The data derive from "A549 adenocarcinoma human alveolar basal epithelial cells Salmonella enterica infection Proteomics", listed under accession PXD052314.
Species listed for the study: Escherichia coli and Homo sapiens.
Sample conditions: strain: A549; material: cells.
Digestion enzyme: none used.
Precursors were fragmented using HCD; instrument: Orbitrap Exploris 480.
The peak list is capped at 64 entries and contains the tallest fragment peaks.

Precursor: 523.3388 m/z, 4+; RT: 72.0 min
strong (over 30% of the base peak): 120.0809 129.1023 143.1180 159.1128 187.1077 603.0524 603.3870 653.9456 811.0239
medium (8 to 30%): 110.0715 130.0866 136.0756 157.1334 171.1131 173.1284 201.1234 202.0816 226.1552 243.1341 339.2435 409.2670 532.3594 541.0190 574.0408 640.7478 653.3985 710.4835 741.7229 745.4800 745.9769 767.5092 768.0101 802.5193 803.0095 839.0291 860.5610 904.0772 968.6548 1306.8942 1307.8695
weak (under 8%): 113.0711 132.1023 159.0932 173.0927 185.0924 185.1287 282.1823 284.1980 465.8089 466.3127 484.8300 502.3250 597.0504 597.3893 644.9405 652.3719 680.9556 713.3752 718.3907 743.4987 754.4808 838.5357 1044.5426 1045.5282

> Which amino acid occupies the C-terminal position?
Leucine or isoleucine (L/I).

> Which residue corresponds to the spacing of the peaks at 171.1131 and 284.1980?
Taking the difference yields 113.0849, in agreement with leucine or isoleucine (L/I), residue mass 113.0841.

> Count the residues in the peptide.
It has 19 residues.

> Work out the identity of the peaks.
  132.10 y1
  502.33 y4
  743.50 y6
  968.65 y8
  484.83 y8²⁺
  1306.89 y11
  653.95 y11²⁺
  710.48 y12²⁺
  767.51 y13²⁺
  811.02 y14²⁺
  541.02 y14³⁺
  860.56 y15²⁺
  574.04 y15³⁺
  904.08 y16²⁺
  603.05 y16³⁺
  640.75 y17³⁺
  171.11 b2
  284.20 b3
  243.13 y2-H2O
  644.94 y11-H2O²⁺
  802.52 y14-NH3²⁺
  143.12 a2
  159.11 int(SV-CO)
  173.13 int(IS-CO)
  187.11 int(SV)
  201.12 int(IS)
  202.08 int(SN)
  226.16 int(PK)
  603.39 y16³⁺ iso1
  768.01 y13²⁺ iso1

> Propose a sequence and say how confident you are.
GLISVSNLPKLPKLKKLEL
Reliability: 99%
Other candidates: n/a

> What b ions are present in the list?
b2 and b3.